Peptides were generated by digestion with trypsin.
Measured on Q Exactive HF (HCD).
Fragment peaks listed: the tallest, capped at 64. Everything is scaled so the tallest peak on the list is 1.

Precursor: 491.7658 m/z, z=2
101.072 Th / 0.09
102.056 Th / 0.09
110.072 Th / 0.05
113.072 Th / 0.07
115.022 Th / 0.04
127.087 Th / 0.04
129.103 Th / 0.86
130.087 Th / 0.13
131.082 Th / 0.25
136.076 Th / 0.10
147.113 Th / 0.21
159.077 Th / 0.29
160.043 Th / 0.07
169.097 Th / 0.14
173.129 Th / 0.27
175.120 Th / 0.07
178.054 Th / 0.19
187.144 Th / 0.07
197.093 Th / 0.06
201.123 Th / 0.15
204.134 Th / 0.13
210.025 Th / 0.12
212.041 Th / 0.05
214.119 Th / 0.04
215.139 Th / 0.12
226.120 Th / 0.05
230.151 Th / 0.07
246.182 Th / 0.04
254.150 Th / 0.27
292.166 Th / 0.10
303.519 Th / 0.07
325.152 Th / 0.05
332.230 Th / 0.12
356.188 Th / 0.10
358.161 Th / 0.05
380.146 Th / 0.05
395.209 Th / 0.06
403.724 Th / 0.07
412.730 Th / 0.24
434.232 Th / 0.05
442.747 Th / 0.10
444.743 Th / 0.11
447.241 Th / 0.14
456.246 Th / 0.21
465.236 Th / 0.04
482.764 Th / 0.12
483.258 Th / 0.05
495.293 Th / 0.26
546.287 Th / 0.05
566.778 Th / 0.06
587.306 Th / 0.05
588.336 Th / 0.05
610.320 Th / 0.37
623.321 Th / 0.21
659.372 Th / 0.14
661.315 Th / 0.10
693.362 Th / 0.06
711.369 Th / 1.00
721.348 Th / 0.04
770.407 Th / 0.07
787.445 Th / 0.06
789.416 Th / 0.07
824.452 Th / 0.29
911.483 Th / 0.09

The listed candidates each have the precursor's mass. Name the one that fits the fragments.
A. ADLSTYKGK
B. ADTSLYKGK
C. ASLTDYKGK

Which one? C, ASLTDYKGK.

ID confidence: very high, 99%
Interpreted peaks: 129.10 y1-H2O, 130.09 y1-NH3, 131.08 a2, 136.08 imm Y, 147.11 y1, 159.08 b2, 173.13 internal-SL-CO, 187.14 internal-LT-CO, 201.12 internal-SL, 204.13 y2, 215.14 internal-LT, 254.15 b3-H2O, 292.17 internal-YK, 332.23 y3, 356.19 y6 2+, 380.15 internal-TDY, 403.72 y7-H2O 2+, 412.73 y7 2+, 447.24 y8-H2O 2+, 456.25 y8 2+, 482.76 precursor-H2O 2+, 495.29 y4, 610.32 y5, 693.36 y6-H2O, 711.37 y6, 824.45 y7, 911.48 y8